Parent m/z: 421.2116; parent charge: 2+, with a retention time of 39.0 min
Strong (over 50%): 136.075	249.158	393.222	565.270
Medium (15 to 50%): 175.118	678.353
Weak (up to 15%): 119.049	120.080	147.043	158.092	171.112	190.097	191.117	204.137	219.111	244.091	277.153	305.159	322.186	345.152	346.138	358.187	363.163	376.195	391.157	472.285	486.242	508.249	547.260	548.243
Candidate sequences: {"YLGDAFR": "almost certain"}
Molecular formula: C39H56N10O11; Share of listed intensity explained: 95%
Labelled peaks: immonium F 120.08, immonium Y 136.08, y_1-NH3 158.09, int LG 171.11, y_1 175.12, int AF-CO 191.12, int AF 219.11, int GDA 244.09, a_2 249.16, b_2 277.15, y_2-NH3 305.16, y_2 322.19, y_3-NH3 376.20, int GDAF 391.16, y_3 393.22, y_4 508.25, y_5-H2O 547.26, y_5-NH3 548.24, y_5 565.27, y_6 678.35

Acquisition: Species: Homo sapiens. Which fragmentation method? HCD.